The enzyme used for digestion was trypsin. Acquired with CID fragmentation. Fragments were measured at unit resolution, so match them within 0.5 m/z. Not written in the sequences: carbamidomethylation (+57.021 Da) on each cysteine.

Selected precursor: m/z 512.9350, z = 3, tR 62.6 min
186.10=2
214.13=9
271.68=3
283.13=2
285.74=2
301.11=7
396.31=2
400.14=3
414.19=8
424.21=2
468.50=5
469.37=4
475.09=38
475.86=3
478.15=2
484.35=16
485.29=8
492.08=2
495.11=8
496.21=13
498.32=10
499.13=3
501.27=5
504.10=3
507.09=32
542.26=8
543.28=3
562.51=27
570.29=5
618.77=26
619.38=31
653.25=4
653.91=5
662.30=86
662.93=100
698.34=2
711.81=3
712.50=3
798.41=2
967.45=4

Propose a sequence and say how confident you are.
GGVSLRPGDGVIHSW, 0.99

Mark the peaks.
a3+	186.10
b3+	214.13
y4++	271.68
b4-H2O+	283.13
b6++	285.74
b4+	301.11
b5+	414.19
y13+++	475.09
y9++	484.35
b11++	498.32
prec-H2O+++	507.09
y4+	542.26
y4+ isotope	543.28
y10++	562.51
b6+	570.29
y11++	618.77
y12++	662.30
y6+	698.34
y13++	711.81
y9+	967.45

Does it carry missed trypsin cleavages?
Count: 0.